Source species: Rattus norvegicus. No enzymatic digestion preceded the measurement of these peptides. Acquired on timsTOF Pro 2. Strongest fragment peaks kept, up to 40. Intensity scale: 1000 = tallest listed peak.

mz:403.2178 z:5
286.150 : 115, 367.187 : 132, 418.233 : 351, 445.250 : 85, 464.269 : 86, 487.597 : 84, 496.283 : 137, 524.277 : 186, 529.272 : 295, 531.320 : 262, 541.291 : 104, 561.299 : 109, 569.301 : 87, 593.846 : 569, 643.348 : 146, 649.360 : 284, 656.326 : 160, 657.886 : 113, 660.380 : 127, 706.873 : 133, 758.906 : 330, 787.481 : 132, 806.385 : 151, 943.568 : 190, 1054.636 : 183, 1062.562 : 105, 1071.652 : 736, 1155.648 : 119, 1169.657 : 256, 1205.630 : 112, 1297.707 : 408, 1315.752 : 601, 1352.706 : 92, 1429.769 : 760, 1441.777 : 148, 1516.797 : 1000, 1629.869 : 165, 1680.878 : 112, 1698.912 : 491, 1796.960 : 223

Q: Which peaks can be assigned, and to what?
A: 418.23: y4 | 531.32: y5 +I | 787.48: y7 +KQ | 943.57: y8 +R | 1071.65: y9 +K | 593.85: y10(2+) +D | 657.89: y11(2+) +Q | 1429.77: y12 +D | 1516.80: y13 +S | 758.91: y13(2+) | 1629.87: y14 +L | 286.15: b2 +[+42.0106]-SR | 496.28: b4 +PL | 561.30: b14(3+) | 1054.64: y9-NH3 | 1169.66: y10-NH3 | 1297.71: y11-NH3 | 649.36: y11-NH3(2+) | 706.87: y12-NH3(2+)

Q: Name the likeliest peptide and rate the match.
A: [+42.0106]-SRPLSDQDKRKQISVRG (99%)